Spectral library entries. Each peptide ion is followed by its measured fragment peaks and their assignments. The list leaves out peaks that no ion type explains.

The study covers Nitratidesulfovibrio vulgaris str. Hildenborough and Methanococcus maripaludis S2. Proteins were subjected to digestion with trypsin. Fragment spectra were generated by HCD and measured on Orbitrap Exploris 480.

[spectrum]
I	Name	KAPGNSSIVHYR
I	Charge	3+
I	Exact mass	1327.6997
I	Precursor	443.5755
101.108 4 "a1"; 110.071 8 "H immonium";
127.087 2 "internal PG-28"; 155.082 11 "internal PG";
169.097 2 "b4-17^2"; 175.119 10 "y1";
182.129 6 "b2-18"; 183.114 7 "b2-17";
200.140 9 "b2"; 238.125 14 "y3^2";
269.123 11 "internal PGN"; 278.150 2 "b6^2";
287.658 7 "y4^2"; 301.132 1 "internal HY";
312.661 3 "b7-18^2"; 338.184 20 "y2";
340.164 1 "internal APGN"; 344.202 4 "y5^2";
356.158 9 "internal PGNS"; 377.197 37 "y10^3";
387.720 2 "y6^2"; 431.232 3 "y7^2";
437.899 5 "p-17^3"; 451.231 3 "b5-17";
458.218 4 "y3-17"; 468.260 2 "b5";
475.242 57 "y3"; 479.742 2 "y8-17^2";
516.764 16 "y9^2"; 537.284 2 "b6-18";
538.262 8 "b6-17"; 555.289 4 "b6";
556.285 12 "y10-18^2"; 556.781 17 "y10-17^2";
565.292 100 "y10^2"; 574.310 64 "y4";
592.301 4 "y11-17^2"; 600.811 12 "y11^2";
624.313 7 "b7-18"; 625.301 5 "b7-17";
642.321 12 "b7"; 687.396 25 "y5";
737.401 2 "b8-18"; 738.384 2 "b8-17";
755.410 8 "b8"; 774.427 26 "y6";
854.480 2 "b9"; 861.458 19 "y7";
958.483 2 "y8-17"; 975.503 12 "y8";
1015.503 5 "y9-17"; 1032.525 29 "y9"
Assignment confidence: 0.99

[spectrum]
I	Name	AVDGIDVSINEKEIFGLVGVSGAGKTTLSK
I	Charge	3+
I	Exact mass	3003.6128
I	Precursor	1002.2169
120.081 9 "F immonium"; 129.102 34 "y1-18";
143.118 36 "a2"; 147.113 10 "y1";
171.113 22 "b2"; 186.124 23 "internal GK";
234.146 13 "y2"; 258.145 7 "a3";
286.141 24 "b3"; 327.204 32 "internal GLVG";
343.162 37 "b4"; 401.166 19 "internal DGID";
428.251 29 "a5"; 448.276 7 "y4";
456.247 21 "b5"; 475.270 16 "y10^2";
524.804 8 "y11^2"; 549.326 11 "y5";
571.272 33 "b6"; 602.850 21 "y13^2";
670.343 26 "b7"; 685.850 10 "b13^2";
734.444 15 "y7"; 844.436 13 "b16^2";
844.934 15 "b16^2 M+1"; 852.443 8 "b9-18";
862.504 37 "y9"; 949.535 74 "y10";
996.543 11 "p-17^3"; 1048.605 20 "y11";
1105.623 100 "y12"; 1124.634 10 "y22^2";
1125.136 21 "y22^2 M+1"; 1159.624 8 "y23-17^2";
1168.157 29 "y23^2"; 1168.653 80 "y23^2 M+1";
1204.691 31 "y13"; 1217.691 11 "y24^2";
1218.187 31 "y24^2 M+1"; 1266.702 8 "y25-17^2";
1275.202 22 "y25^2"; 1370.676 9 "b13";
1417.764 8 "y28^2"; 1521.863 8 "y16";
1522.859 9 "y16 M+1"
Assignment confidence: 0.99

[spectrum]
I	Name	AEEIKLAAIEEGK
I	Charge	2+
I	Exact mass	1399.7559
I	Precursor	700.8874
102.056 16 "E immonium"; 129.102 100 "y1-18";
130.087 15 "y1-17"; 147.113 28 "y1";
173.094 8 "a2"; 201.088 19 "b2";
204.136 17 "y2"; 315.169 6 "y3-18";
316.117 7 "internal EEG"; 330.131 28 "b3";
333.178 8 "y3"; 575.307 7 "y5";
591.838 10 "y11-18^2"; 646.349 14 "y6";
684.398 23 "b6"; 691.869 13 "p-18^2";
692.368 17 "p-17^2"; 717.382 19 "y7";
830.458 32 "y8"; 958.566 22 "y9"
Assignment confidence: 0.99

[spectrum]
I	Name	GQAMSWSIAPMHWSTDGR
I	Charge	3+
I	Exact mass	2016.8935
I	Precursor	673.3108
101.071 12 "Q immonium"; 104.053 7 "M immonium";
110.072 16 "H immonium"; 158.094 5 "a2";
159.092 19 "W immonium"; 169.061 35 "b2-17";
173.129 28 "internal SI-28"; 175.091 7 "internal AM-28";
175.120 9 "y1"; 186.088 78 "b2";
201.124 22 "internal SI"; 203.086 4 "internal AM";
216.099 6 "y4-17^2"; 232.141 41 "y2";
240.099 10 "b3-17"; 246.124 10 "internal SW-28";
256.109 4 "internal SW-18"; 257.126 64 "b3";
274.120 17 "internal SW"; 290.119 5 "internal AMS";
343.142 10 "internal SWS-18"; 361.152 10 "internal SWS";
366.160 5 "internal PMH"; 429.698 18 "y7^2";
448.214 5 "y4"; 535.247 22 "y5";
543.745 48 "y9^2"; 579.263 37 "y10^2";
635.808 9 "y11^2"; 679.323 30 "y12^2";
721.329 32 "y6"; 763.855 4 "y13-17^2";
764.361 5 "y13-17^2 M+1"; 772.360 22 "y13^2";
815.878 23 "y14^2"; 858.390 21 "y7";
881.402 12 "y15^2"; 916.921 13 "y16^2";
989.430 8 "y8"; 1086.484 100 "y9";
1157.519 45 "y10"; 1270.600 12 "y11";
1357.636 13 "y12"
Assignment confidence: 0.99